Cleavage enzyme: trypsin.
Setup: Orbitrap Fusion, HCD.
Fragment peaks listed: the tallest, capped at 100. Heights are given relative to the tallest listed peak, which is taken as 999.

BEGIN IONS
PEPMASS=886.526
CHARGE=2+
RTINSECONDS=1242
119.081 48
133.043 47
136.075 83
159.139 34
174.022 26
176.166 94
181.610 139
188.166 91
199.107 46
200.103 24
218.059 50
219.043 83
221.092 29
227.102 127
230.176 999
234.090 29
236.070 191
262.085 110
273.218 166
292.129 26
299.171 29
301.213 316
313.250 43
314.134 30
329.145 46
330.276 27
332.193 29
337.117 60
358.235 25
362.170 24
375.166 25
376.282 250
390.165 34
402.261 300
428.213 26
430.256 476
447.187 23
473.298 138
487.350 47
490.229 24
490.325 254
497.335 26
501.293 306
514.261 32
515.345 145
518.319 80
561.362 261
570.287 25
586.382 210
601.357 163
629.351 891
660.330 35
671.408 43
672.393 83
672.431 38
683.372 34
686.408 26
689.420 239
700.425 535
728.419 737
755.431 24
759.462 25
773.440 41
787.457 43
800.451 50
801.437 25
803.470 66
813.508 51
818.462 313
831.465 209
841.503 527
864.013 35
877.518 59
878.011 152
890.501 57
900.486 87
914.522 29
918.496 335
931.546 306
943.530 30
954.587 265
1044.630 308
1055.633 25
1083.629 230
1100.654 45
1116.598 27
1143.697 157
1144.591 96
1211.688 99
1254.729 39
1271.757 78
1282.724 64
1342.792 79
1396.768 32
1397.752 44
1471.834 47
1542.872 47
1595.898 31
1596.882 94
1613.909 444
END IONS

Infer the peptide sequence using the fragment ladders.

The neutral mass is 1771.037 Da for the 2+ precursor at m/z 886.526.

For the y series, read from the C-terminus and start from water plus a proton (19.018):
y1 376.282: +357.264 = K(+229.16)
y2 490.325: +114.043 = N
y3 561.362: +71.037 = A
y4 689.420: +128.058 = Q
y5 818.462: +129.042 = E
y6 931.546: +113.084 = L/I
y7 1044.630: +113.084 = L/I
y8 1143.697: +99.067 = V
y9 1271.757: +128.060 = Q
y10 1342.792: +71.035 = A
y11 1471.834: +129.042 = E
Delta mass, final y ion to intact peptide (MH+): 300.21 = A with the terminal +229.16

Series: b; read from: N-terminus; start: a proton (1.007):
b1 301.213: +300.206 = A with the terminal +229.16
b2 430.256: +129.043 = E
b3 501.293: +71.037 = A
b4 629.351: +128.058 = Q
b5 728.419: +99.068 = V
b6 841.503: +113.084 = L/I
b7 954.587: +113.084 = L/I
b8 1083.629: +129.042 = E
b9 1211.688: +128.059 = Q
b10 1282.724: +71.036 = A
b11 1396.768: +114.044 = N
Delta (MH+ - H2O - last b): 357.27 = K(+229.16)

The match is the peptide [TMT6plex]-AEAQVIIEQANK[TMT6plex]. Its calculated mass is 1771.025 Da. Note that the steps do not separate L from I.

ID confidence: near certain
Ion assignments: 629.351 [b4]; 728.419 [b5]; 700.425 [a5]; 841.503 [b6]; 430.256 [b2]; 301.213 [b1]; 818.462 [y5]; 1044.630 [y7]; 501.293 [b3]; 931.546 [y6]; 402.261 [a2]; 954.587 [b7]; 561.362 [y3]; 490.325 [y2]; 376.282 [y1]; 689.420 [y4]; 1083.629 [b8]; 273.218 [a1]; 601.357 [a4]; 1143.697 [y8]; 878.011 [prec-NH3++]; 473.298 [a3]; 1211.688 [b9]; 672.393 [y4-NH3]; 1342.792 [y10]; 1271.757 [y9]; 1282.724 [b10]; 877.518 [prec-H2O++]; 813.508 [a6]; 800.451 [y5-H2O]; 1471.834 [y11]; 329.145 [int(EAQ)]; 671.408 [y4-H2O]; 1254.729 [y9-NH3]; 1396.768 [b11]; 299.171 [int(AQV)]; 914.522 [y6-NH3]; 428.213 [int(EAQV)]; 1055.633 [a8]; 801.437 [y5-NH3]; 200.103 [int(AQ)]